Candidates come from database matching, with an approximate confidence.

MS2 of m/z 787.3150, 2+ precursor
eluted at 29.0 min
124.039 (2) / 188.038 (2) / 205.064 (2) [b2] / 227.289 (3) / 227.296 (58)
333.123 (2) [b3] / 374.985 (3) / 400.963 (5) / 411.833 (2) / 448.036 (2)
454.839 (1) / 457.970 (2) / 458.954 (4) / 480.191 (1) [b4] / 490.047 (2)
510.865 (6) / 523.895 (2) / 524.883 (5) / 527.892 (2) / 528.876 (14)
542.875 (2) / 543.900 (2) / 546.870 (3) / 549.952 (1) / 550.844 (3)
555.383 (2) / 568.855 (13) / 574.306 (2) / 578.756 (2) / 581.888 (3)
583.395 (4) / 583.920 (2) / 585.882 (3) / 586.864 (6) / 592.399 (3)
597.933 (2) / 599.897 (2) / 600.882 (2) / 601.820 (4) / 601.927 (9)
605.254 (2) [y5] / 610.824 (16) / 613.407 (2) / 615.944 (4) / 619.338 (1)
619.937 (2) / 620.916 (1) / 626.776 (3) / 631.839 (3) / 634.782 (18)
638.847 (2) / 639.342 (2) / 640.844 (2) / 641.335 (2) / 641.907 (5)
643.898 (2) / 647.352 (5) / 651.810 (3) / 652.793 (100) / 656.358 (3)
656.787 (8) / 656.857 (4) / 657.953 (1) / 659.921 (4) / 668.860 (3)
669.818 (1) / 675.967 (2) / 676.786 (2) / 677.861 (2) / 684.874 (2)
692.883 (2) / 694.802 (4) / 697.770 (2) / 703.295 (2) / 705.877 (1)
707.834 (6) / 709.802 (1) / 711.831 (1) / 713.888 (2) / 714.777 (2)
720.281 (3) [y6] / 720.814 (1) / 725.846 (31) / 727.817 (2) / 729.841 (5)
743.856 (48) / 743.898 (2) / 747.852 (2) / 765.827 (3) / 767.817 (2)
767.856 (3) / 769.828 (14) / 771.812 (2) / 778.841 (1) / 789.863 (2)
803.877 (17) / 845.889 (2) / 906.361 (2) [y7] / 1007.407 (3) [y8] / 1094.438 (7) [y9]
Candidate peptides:
  GM[Oxidation]QFSTWDNDNDK: 0.75

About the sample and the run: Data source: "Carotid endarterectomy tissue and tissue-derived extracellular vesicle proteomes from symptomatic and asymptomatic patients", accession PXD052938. The biological source of the sample is Homo sapiens. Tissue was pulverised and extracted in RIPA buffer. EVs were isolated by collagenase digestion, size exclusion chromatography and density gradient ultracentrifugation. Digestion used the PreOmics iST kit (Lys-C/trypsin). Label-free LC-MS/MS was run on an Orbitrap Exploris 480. Enzyme used for proteolysis: trypsin. Instrument used: Orbitrap Exploris 480. Fragmentation used: HCD.